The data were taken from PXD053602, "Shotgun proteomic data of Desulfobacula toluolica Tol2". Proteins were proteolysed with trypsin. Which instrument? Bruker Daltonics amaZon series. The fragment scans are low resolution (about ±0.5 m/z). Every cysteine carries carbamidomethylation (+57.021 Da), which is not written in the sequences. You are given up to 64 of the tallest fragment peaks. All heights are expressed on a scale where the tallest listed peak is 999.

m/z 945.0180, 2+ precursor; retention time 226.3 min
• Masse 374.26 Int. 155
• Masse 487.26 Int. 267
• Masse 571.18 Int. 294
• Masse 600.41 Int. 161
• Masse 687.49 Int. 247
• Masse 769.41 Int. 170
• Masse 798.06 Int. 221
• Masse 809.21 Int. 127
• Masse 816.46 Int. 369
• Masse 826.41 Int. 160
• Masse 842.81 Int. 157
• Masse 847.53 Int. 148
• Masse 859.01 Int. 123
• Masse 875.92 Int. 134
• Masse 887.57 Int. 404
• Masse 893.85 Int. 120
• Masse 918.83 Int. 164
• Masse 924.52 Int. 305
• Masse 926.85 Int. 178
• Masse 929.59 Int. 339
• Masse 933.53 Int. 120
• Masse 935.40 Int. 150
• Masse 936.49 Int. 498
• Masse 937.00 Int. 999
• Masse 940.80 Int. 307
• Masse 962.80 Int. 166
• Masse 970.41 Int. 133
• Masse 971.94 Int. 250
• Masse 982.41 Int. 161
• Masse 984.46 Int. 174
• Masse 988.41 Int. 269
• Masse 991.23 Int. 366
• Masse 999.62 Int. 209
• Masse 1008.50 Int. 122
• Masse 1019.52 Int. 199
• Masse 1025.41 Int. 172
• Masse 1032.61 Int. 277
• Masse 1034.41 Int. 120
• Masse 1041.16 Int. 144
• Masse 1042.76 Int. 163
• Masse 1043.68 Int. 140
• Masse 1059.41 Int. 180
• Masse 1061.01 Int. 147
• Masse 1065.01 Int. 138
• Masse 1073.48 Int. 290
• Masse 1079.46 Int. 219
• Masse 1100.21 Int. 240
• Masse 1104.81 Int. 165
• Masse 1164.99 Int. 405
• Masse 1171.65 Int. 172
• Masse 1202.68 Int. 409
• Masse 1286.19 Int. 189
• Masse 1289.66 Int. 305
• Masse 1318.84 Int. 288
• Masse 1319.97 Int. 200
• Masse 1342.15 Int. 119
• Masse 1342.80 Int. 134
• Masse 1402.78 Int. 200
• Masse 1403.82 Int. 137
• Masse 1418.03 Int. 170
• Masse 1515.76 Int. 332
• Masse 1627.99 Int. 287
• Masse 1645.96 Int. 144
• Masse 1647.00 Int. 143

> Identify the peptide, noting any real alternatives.
DKDLVFELLESLLLNK, 0.99

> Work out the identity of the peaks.
374.26 (y3), 487.26 (y4), 571.18 (b5), 600.41 (y5), 687.49 (y6), 816.46 (y7), 847.53 (b7), 887.57 (y15^2), 929.59 (y8), 936.49 (parent-18^2), 937.00 (parent-17^2), 1042.76 (y9), 1073.48 (b9), 1171.65 (y10), 1202.68 (b10), 1289.66 (b11), 1318.84 (y11), 1319.97 (y11 13C), 1402.78 (b12), 1403.82 (b12 13C), 1418.03 (y12), 1515.76 (b13), 1627.99 (y14-18), 1645.96 (y14), 1647.00 (y14 13C)

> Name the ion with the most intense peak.
Assignment for m/z 937.00: parent-17^2, i.e. the whole peptide after loss of ammonia.

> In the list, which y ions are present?
y3, y4, y5, y6, y7, y8, y9, y10, y11, y12, y14 and y15.